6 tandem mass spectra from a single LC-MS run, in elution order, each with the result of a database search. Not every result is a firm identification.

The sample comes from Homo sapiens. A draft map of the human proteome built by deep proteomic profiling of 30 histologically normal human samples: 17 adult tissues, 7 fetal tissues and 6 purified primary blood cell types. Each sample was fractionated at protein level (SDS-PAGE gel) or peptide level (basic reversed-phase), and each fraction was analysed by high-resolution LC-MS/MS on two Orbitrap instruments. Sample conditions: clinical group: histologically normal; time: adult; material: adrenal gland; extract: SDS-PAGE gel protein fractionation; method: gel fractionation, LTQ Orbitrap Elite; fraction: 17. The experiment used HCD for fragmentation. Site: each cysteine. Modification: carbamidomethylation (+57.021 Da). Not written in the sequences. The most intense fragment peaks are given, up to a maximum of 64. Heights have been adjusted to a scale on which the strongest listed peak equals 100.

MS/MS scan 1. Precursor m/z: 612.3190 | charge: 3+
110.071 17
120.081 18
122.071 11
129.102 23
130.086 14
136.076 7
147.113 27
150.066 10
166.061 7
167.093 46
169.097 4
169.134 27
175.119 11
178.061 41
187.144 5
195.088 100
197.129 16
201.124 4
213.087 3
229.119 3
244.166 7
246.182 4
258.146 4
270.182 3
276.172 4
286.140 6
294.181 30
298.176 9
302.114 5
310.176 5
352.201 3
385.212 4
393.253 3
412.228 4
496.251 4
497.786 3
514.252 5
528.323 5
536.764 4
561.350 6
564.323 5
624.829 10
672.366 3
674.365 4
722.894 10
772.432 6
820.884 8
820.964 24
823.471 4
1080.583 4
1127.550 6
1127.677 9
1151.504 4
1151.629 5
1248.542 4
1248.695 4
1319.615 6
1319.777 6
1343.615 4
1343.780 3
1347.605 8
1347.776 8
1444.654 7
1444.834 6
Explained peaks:
ion	m/z
y1	147.11
y2	294.18
y3	393.25
y3^2	197.13
b2	195.09
y1-H2O	129.10
y1-NH3	130.09
y2-H2O	276.17
y6-H2O	672.37
y7-H2O^2	385.21
b11-H2O	1127.55
a2	167.09
PA internal	169.10
VT internal	201.12
PVT internal	298.18
PVTSE internal	514.25
immonium H	110.07
immonium F	120.08
Possible sequences:
1. GHPVTSEPSRPEPAVFK	0.90
PTMs: none
Mass error: -1.2 ppm
Order not shown by the fragments: G1-H2, P3-A14

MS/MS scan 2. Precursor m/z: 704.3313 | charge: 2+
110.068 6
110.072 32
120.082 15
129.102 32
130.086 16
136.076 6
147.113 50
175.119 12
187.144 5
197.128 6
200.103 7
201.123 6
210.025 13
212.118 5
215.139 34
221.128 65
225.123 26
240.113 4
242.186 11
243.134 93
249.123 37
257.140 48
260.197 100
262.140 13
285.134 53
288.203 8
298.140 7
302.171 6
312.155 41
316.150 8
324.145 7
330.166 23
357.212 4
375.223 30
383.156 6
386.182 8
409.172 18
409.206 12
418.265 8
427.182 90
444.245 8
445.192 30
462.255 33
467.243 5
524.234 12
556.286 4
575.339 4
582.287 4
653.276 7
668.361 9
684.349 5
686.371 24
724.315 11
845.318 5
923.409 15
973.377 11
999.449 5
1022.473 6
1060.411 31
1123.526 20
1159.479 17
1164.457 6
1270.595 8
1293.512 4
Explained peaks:
ion	m/z
y1	147.11
y2	262.14
y3	409.21
y4	524.23
y5	653.28
y6	724.32
y8	923.41
y9	1022.47
y10	1123.53
y11	1270.60
b2	285.13
b3	386.18
b5	556.29
b6	684.35
b9	999.45
y1-H2O	129.10
y1-NH3	130.09
b4-H2O	467.24
a2	257.14
immonium H	110.07
immonium F	120.08
Possible sequences:
1. HFTVAQAEDFDK	0.99
PTMs: none
Mass error: +1.0 ppm
Order not shown by the fragments: none

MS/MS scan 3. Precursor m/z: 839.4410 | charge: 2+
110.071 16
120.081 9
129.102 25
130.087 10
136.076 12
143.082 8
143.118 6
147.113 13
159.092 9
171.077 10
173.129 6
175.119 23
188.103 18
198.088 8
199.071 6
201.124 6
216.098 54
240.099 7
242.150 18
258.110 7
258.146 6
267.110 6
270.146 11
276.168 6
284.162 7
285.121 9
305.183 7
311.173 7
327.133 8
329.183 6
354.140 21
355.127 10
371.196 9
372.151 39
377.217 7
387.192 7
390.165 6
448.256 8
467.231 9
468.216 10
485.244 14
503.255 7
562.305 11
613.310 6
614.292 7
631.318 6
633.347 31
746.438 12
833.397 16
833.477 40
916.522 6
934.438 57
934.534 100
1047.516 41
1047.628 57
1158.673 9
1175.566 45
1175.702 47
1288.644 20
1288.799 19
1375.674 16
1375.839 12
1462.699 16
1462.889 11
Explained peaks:
ion	m/z
y1	175.12
y2	276.17
y3	377.22
y4	448.26
y5	562.31
y6	633.35
b2	216.10
b4	390.17
b5	503.26
b6	631.32
b2-H2O	198.09
b2-NH3	199.07
b3-H2O	285.12
b4-H2O	372.15
b5-H2O	485.24
b6-H2O	613.31
b6-NH3	614.29
a2	188.10
SLQ-H2O internal	311.17
SLQ internal	329.18
Possible sequences:
1. NTSSLQITSIANATTR	0.99
PTMs: none
Mass error: -1.1 ppm
Order not shown by the fragments: N1-T2, I7-I10

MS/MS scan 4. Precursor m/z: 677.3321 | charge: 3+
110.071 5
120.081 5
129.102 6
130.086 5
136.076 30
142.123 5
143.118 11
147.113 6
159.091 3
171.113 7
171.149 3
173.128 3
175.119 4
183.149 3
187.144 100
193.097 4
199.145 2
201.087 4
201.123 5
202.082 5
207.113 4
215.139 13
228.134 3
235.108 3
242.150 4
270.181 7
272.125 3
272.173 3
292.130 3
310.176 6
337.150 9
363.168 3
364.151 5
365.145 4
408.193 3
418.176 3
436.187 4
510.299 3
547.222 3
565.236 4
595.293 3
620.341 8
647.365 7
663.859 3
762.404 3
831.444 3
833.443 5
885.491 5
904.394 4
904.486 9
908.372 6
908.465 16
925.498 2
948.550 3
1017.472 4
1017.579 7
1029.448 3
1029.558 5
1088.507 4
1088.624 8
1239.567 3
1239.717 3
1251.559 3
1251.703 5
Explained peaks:
ion	m/z
y1	147.11
y2	310.18
y4	510.30
b2	215.14
y1-H2O	129.10
y1-NH3	130.09
a2	187.14
SGG internal	202.08
GYA internal	292.13
YAE internal	364.15
SGGY internal	365.15
immonium H	110.07
immonium Y	136.08
Possible sequences:
1. TISGGYAEYALAADHTVYK	0.60

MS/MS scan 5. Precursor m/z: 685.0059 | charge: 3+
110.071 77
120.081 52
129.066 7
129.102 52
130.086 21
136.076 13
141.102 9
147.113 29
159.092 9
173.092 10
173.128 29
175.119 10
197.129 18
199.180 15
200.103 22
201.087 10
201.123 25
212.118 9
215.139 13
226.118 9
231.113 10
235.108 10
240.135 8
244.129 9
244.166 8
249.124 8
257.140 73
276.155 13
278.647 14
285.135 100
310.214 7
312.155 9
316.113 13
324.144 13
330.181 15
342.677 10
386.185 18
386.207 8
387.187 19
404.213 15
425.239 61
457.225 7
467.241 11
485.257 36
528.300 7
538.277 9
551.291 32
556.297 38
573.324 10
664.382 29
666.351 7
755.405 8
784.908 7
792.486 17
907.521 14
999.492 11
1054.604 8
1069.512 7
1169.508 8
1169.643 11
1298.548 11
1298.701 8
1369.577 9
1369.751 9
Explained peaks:
ion	m/z
y1	147.11
y2	276.16
y3	404.21
y4	551.29
b2	285.14
b3	386.19
b4	485.26
b5	556.30
b5^2	278.65
b6^2	342.68
y1-H2O	129.10
y1-NH3	130.09
y3-H2O	386.21
y3-NH3	387.19
b4-H2O	467.24
b5-H2O	538.28
a2	257.14
AE-CO internal	173.09
TV-CO internal	173.13
AQ internal	200.10
AE internal	201.09
TV internal	201.12
FT-H2O internal	231.11
DK internal	244.13
FT internal	249.12
AED internal	316.11
immonium H	110.07
immonium F	120.08
Possible sequences:
1. HFTVAQAEDFDKLFQEK	0.99
PTMs: none
Mass error: +0.3 ppm
Order not shown by the fragments: H1-F2, A7-L13

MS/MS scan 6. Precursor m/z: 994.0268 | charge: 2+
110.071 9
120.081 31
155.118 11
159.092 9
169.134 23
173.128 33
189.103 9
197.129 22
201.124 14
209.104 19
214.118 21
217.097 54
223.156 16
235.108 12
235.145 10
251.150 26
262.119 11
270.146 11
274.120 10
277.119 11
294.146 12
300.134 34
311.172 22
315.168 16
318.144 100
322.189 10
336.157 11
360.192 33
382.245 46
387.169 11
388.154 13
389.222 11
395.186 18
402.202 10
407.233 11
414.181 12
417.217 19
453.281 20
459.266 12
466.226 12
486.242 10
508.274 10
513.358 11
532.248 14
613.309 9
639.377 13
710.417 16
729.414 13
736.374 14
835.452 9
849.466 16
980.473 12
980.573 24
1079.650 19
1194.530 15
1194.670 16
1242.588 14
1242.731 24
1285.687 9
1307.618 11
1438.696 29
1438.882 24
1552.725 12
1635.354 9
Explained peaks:
ion	m/z
y3	382.25
y4	453.28
b2	235.11
b3	336.16
b2-H2O	217.10
b3-H2O	318.14
b4-H2O	417.22
b5-NH3	532.25
VNP internal	311.17
TVN internal	315.17
AHI internal	322.19
PVY internal	360.19
WAH internal	395.19
immonium H	110.07
immonium F	120.08
immonium W	159.09
Possible sequences:
1. FSTVNPVYVGNVAWAHIL	0.60